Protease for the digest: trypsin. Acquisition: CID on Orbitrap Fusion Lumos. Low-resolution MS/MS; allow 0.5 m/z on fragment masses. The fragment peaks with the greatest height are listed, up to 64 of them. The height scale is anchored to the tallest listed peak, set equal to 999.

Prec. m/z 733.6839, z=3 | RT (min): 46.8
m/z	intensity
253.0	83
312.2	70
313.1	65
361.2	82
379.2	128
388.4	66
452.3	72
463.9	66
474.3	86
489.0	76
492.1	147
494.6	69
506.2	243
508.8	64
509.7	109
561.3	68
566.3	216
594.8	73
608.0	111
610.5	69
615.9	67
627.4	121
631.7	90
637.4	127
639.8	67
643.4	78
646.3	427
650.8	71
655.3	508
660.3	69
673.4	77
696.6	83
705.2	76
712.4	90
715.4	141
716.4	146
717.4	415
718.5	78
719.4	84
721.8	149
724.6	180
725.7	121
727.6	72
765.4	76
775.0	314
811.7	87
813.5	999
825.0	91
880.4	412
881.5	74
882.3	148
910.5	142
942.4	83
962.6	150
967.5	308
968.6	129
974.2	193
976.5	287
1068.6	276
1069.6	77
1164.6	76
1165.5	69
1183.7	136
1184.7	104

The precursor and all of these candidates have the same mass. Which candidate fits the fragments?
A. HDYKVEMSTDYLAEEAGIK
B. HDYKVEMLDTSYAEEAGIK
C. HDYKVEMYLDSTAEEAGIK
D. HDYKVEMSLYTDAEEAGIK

Select B (HDYKVEMLDTSYAEEAGIK). b and y ions that find a matching peak: 8 for A, 15 for B, 8 for C and 8 for D.

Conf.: 99%
Marked peaks:
646.3: y6
717.4: y7
880.4: y8
967.5: y9
1068.6: y10
566.3: b9++
974.2: y17++
1183.7: y11
968.6: y9 13C
1184.7: y11 13C
253.0: b2
942.4: b16++
718.5: y7 13C
643.4: b5
1069.6: y10 13C
881.5: y8 13C
452.3: b7++
727.6: precursor-H2O+++
660.3: b11++
639.8: y12-H2O++
508.8: b8++